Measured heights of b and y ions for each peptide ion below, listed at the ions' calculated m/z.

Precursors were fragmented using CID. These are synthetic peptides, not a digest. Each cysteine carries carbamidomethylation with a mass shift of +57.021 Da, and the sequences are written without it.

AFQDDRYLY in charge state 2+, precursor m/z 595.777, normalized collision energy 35
Mz 182.081 Int 21 [y1]
Mz 219.113 Int 6 [b2]
Mz 295.165 Int 11 [y2]
Mz 347.171 Int 4 [b3]
Mz 367.167 Int 2 [b6^2]
Mz 448.698 Int 7 [b7^2]
Mz 458.229 Int 5 [y3]
Mz 462.198 Int 5 [b4]
Mz 486.725 Int 45 [y7^2]
Mz 505.241 Int 100 [b8^2]
Mz 560.259 Int 12 [y8^2]
Mz 577.225 Int 27 [b5]
Mz 614.330 Int 4 [y4]
Mz 729.357 Int 7 [y5]
Mz 733.326 Int 9 [b6]
Mz 844.384 Int 19 [y6]
Mz 896.390 Int 25 [b7]
Mz 972.442 Int 18 [y7]
Mz 1009.474 Int 92 [b8]

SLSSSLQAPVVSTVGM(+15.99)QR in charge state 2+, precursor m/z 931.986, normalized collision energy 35
Mz 450.213 Int 1 [y3]
Mz 462.219 Int 1 [b5]
Mz 496.763 Int 1 [y9^2]
Mz 507.234 Int 12 [y4]
Mz 575.304 Int 5 [b6]
Mz 606.303 Int 5 [y5]
Mz 644.838 Int 2 [y12^2]
Mz 703.362 Int 9 [b7]
Mz 707.350 Int 10 [y6]
Mz 774.399 Int 18 [b8]
Mz 794.383 Int 33 [y7]
Mz 831.928 Int 2 [y16^2]
Mz 871.452 Int 2 [b9]
Mz 888.470 Int 3 [y17^2]
Mz 893.451 Int 19 [y8]
Mz 970.520 Int 8 [b10]
Mz 1069.589 Int 20 [b11]
Mz 1089.572 Int 100 [y10]
Mz 1156.621 Int 4 [b12]
Mz 1160.609 Int 48 [y11]
Mz 1257.668 Int 3 [b13]
Mz 1288.668 Int 7 [y12]
Mz 1356.737 Int 4 [b14]
Mz 1401.752 Int 2 [y13]
Mz 1413.758 Int 2 [b15]
Mz 1488.784 Int 1 [y14]
Mz 1560.794 Int 2 [b16]
Mz 1688.852 Int 3 [b17]

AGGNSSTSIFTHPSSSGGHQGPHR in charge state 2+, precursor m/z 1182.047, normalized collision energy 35
Mz 409.231 Int 1 [y3]
Mz 466.252 Int 5 [y4]
Mz 594.311 Int 4 [y5]
Mz 721.338 Int 2 [y14^2]
Mz 731.370 Int 4 [y6]
Mz 788.391 Int 3 [y7]
Mz 845.413 Int 7 [y8]
Mz 851.414 Int 2 [y16^2]
Mz 894.930 Int 5 [y17^2]
Mz 932.445 Int 7 [y9]
Mz 945.454 Int 2 [y18^2]
Mz 988.970 Int 3 [y19^2]
Mz 1019.477 Int 6 [y10]
Mz 1023.474 Int 2 [b11]
Mz 1032.486 Int 3 [y20^2]
Mz 1089.507 Int 3 [y21^2]
Mz 1106.509 Int 8 [y11]
Mz 1118.018 Int 4 [y22^2]
Mz 1146.529 Int 2 [y23^2]
Mz 1160.533 Int 41 [b12]
Mz 1203.561 Int 100 [y12]
Mz 1257.586 Int 1 [b13]
Mz 1340.620 Int 26 [y13]
Mz 1344.618 Int 2 [b14]
Mz 1431.650 Int 1 [b15]
Mz 1441.668 Int 18 [y14]
Mz 1518.682 Int 2 [b16]
Mz 1588.736 Int 22 [y15]
Mz 1632.725 Int 1 [b18]
Mz 1701.820 Int 2 [y16]
Mz 1769.784 Int 4 [b19]
Mz 1788.852 Int 1 [y17]
Mz 1897.842 Int 3 [b20]

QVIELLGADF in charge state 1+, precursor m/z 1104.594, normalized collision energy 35
Mz 341.218 Int 1 [b3]
Mz 409.172 Int 2 [y4]
Mz 470.261 Int 7 [b4]
Mz 522.256 Int 6 [y5]
Mz 583.345 Int 23 [b5]
Mz 635.340 Int 10 [y6]
Mz 696.429 Int 47 [b6]
Mz 753.451 Int 21 [b7]
Mz 764.383 Int 9 [y7]
Mz 824.488 Int 74 [b8]
Mz 877.467 Int 10 [y8]
Mz 939.515 Int 100 [b9]

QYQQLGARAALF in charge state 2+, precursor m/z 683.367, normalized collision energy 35
Mz 279.170 Int 8 [y2]
Mz 292.129 Int 8 [b2]
Mz 350.207 Int 1 [y3]
Mz 420.188 Int 2 [b3]
Mz 421.245 Int 3 [y4]
Mz 473.249 Int 3 [b8^2]
Mz 473.777 Int 1 [y9^2]
Mz 508.767 Int 15 [b9^2]
Mz 537.806 Int 2 [y10^2]
Mz 544.286 Int 47 [b10^2]
Mz 548.246 Int 5 [b4]
Mz 577.346 Int 12 [y5]
Mz 600.828 Int 100 [b11^2]
Mz 619.338 Int 3 [y11^2]
Mz 648.383 Int 6 [y6]
Mz 661.330 Int 13 [b5]
Mz 705.404 Int 17 [y7]
Mz 718.352 Int 2 [b6]
Mz 789.389 Int 7 [b7]
Mz 818.488 Int 10 [y8]
Mz 945.490 Int 10 [b8]
Mz 946.547 Int 8 [y9]
Mz 1016.527 Int 6 [b9]
Mz 1074.605 Int 4 [y10]
Mz 1087.564 Int 26 [b10]
Mz 1200.648 Int 2 [b11]

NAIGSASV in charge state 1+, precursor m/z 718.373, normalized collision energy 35
Mz 276.155 Int 2 [y3]
Mz 299.171 Int 16 [b3]
Mz 356.193 Int 8 [b4]
Mz 363.187 Int 3 [y4]
Mz 420.209 Int 39 [y5]
Mz 443.225 Int 16 [b5]
Mz 514.262 Int 71 [b6]
Mz 533.293 Int 100 [y6]
Mz 601.294 Int 96 [b7]
Mz 604.330 Int 8 [y7]

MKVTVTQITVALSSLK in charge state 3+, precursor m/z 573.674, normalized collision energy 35
Mz 260.197 Int 18 [y2]
Mz 330.691 Int 4 [b6^2]
Mz 347.229 Int 35 [y3]
Mz 359.211 Int 11 [b3]
Mz 394.720 Int 12 [b7^2]
Mz 409.753 Int 19 [y8^2]
Mz 434.261 Int 47 [y4]
Mz 451.262 Int 37 [b8^2]
Mz 460.259 Int 19 [b4]
Mz 466.295 Int 16 [y9^2]
Mz 501.786 Int 53 [b9^2]
Mz 530.324 Int 28 [y10^2]
Mz 547.345 Int 84 [y5]
Mz 551.320 Int 65 [b10^2]
Mz 559.327 Int 33 [b5]
Mz 586.839 Int 9 [b11^2]
Mz 618.382 Int 100 [y6]
Mz 630.382 Int 12 [y12^2]
Mz 643.381 Int 26 [b12^2]
Mz 660.375 Int 14 [b6]
Mz 680.906 Int 11 [y13^2]
Mz 686.897 Int 11 [b13^2]
Mz 717.451 Int 70 [y7]
Mz 730.440 Int 19 [y14^2]
Mz 786.955 Int 9 [b15^2]
Mz 788.433 Int 19 [b7]
Mz 794.488 Int 5 [y15^2]
Mz 818.498 Int 63 [y8]
Mz 901.518 Int 19 [b8]
Mz 931.582 Int 12 [y9]
Mz 1002.565 Int 7 [b9]

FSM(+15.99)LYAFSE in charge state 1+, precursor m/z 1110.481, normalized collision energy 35
Mz 382.143 Int 2 [b3]
Mz 453.198 Int 1 [y4]
Mz 495.227 Int 3 [b4]
Mz 616.261 Int 7 [y5]
Mz 658.291 Int 16 [b5]
Mz 729.328 Int 41 [b6]
Mz 876.381 Int 100 [y7]
Mz 963.413 Int 36 [y8]

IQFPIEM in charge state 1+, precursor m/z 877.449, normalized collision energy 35
Mz 279.101 Int 3 [y2]
Mz 389.218 Int 4 [b3]
Mz 486.271 Int 2 [b4]
Mz 489.238 Int 87 [y4]
Mz 599.355 Int 13 [b5]
Mz 636.306 Int 100 [y5]
Mz 728.398 Int 71 [b6]
Mz 764.365 Int 2 [y6]

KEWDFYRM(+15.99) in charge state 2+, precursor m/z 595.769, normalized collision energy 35
Mz 258.145 Int 9 [b2]
Mz 280.129 Int 1 [b4^2]
Mz 316.647 Int 2 [y4^2]
Mz 322.154 Int 8 [y2]
Mz 374.160 Int 2 [y5^2]
Mz 435.195 Int 2 [b6^2]
Mz 444.224 Int 9 [b3]
Mz 467.200 Int 4 [y6^2]
Mz 485.218 Int 19 [y3]
Mz 513.246 Int 31 [b7^2]
Mz 531.721 Int 3 [y7^2]
Mz 559.251 Int 57 [b4]
Mz 632.286 Int 76 [y4]
Mz 706.320 Int 5 [b5]
Mz 747.313 Int 37 [y5]
Mz 869.383 Int 22 [b6]
Mz 933.392 Int 100 [y6]
Mz 1025.484 Int 3 [b7]
Mz 1062.435 Int 80 [y7]